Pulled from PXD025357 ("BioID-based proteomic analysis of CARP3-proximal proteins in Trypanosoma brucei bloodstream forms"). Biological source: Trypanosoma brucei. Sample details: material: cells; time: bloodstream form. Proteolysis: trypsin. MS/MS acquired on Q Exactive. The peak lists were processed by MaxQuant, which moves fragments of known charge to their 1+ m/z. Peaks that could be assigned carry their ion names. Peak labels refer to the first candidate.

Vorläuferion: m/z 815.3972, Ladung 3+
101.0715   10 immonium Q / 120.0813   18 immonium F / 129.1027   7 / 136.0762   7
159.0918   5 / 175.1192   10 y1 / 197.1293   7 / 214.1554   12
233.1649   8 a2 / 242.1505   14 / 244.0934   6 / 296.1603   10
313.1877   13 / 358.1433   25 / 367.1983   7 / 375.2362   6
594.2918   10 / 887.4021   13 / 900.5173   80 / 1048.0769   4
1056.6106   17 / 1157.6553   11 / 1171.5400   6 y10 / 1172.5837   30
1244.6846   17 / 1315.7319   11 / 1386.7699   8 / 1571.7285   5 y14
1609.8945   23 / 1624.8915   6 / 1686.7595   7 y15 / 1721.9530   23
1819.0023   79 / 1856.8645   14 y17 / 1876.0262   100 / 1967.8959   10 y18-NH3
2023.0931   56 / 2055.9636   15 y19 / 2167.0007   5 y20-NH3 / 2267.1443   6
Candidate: FLQAQGLDTADISHDALEESQR
Certainty: very likely
Modifications: none; Elemental formula: C103H162N30O39; Theoretical neutral mass: 2443.1615 Da; Error: +3.4 ppm; Backbone bonds with an ion: 6 of 21; Protein match: ubiquitinyl hydrolase 1 (Tb08.6H23.260, Q57U46); Protein's organism: Trypanosoma brucei